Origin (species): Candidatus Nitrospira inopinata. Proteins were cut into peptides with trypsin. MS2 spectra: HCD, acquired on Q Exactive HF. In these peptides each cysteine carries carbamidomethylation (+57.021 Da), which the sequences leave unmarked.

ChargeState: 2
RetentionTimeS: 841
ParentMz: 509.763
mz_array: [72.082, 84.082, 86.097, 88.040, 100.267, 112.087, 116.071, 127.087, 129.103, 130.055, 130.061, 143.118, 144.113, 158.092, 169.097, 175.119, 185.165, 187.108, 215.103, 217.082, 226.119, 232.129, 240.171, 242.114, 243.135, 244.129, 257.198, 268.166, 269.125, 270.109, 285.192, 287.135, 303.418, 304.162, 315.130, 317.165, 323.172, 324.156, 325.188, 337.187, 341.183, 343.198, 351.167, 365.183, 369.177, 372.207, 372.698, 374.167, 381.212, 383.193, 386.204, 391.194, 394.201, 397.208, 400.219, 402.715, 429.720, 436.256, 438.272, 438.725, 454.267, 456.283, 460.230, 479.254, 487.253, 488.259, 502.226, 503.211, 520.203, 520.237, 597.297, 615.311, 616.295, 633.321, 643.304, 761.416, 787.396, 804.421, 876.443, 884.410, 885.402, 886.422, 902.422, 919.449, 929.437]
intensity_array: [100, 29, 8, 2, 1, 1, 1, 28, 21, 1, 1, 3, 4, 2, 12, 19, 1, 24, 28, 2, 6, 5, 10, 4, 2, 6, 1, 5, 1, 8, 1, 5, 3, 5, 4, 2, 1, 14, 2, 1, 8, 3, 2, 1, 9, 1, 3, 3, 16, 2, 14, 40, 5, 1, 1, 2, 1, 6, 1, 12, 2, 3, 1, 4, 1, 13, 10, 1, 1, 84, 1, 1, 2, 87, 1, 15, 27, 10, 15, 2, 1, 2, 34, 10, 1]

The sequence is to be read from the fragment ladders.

The precursor m/z of 509.763 at charge 2+ translates to a neutral mass of 1017.511 Da.

From the C-terminus, the y series, with water plus one proton (19.018) as its origin:
y1 175.119: +156.101 = R
y2 304.162: +129.043 = E
y3 391.194: +87.032 = S
y4 520.237: +129.043 = E
y5 633.321: +113.084 = L/I
y6 804.421: +171.100 = K(+43.01)
y7 919.449: +115.028 = D
MH+ minus the last y ion: 99.07 = V

b fragments, read from the N-terminus, starting with one proton (1.007):
b2 215.103: +214.096 = a gap that may be D + V (this step gives no order)
b3 386.204: +171.101 = K(+43.01)

This spectrum was matched to VDK[Carbamyl]LESER, which has a computed mass of 1017.509 Da. Note that the steps do not separate L from I.

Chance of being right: 85%
Alternative assignments: [Carbamyl]-VDKLESER (5%)
Peak identities (best match):
immonium V 72.082
immonium L/I 86.097
immonium D 88.040
immonium R-NH3 112.087
y1-NH3 158.092
y1 175.119
a2 187.108
b2 215.103
ES internal 217.082
LE internal 243.135
K[Carbamyl]L-CO internal 257.198
K[Carbamyl]L internal 285.192
y2-NH3 287.135
y2 304.162
y5 2+ 317.165
b3-NH3 369.177
y3-NH3 374.167
b3 386.204
y3 391.194
y6-NH3 2+ 394.201
DK[Carbamyl]L internal 400.219
y6 2+ 402.715
y7 2+ 460.230
y4-H2O 502.226
y4-NH3 503.211
y4 520.237
y5-H2O 615.311
y5-NH3 616.295
y5 633.321
y6-NH3 787.396
y6 804.421
y7-NH3 902.422
y7 919.449